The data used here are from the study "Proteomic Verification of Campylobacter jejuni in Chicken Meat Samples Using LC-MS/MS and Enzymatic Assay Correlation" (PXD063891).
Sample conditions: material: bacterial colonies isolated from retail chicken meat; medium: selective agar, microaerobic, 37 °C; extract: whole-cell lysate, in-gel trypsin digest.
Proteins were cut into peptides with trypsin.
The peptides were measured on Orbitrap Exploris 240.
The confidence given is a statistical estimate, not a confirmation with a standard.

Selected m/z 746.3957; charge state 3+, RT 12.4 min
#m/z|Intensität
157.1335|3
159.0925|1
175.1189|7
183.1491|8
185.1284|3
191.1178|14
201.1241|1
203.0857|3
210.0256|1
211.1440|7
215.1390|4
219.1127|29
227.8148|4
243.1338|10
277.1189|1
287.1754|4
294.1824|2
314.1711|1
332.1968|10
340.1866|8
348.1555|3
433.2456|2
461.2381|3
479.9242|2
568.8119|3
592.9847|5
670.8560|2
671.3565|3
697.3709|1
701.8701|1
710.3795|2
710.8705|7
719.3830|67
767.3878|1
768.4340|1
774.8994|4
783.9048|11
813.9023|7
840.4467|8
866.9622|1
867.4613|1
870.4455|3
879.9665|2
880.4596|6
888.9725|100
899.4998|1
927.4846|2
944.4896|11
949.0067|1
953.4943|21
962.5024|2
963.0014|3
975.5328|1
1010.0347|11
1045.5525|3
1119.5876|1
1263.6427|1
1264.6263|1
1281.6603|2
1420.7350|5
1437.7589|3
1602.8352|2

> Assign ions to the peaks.
y1 at 175.1189, y10 2+ at 568.8119, y12 2+ at 670.8560, y13 at 1437.7589, y13 2+ at 719.3830, y14 2+ at 783.9048, y15 2+ at 840.4467, y16 2+ at 888.9725, y17 2+ at 953.4943, y18 2+ at 1010.0347, y19 2+ at 1045.5525, y19 3+ at 697.3709, b2 at 219.1127, b3 at 332.1968, b4 at 461.2381, y8-NH3 at 899.4998, y10-NH3 at 1119.5876, y13-NH3 at 1420.7350, y13-H2O 2+ at 710.3795, y13-NH3 2+ at 710.8705, y14-H2O 2+ at 774.8994, y16-H2O 2+ at 879.9665, y16-NH3 2+ at 880.4596, y17-H2O 2+ at 944.4896, a2 at 191.1178, a4 at 433.2456, int AI-CO at 157.1335, int PL-CO at 183.1491, int AI at 185.1284, int SL at 201.1241, int PL at 211.1440, int TL at 215.1390, int IE at 243.1338, int AIE at 314.1711, int IEP at 340.1866, y12 2+ isotope at 671.3565

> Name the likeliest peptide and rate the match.
FAIEPLEPGFGYTLGNSLRR - 99%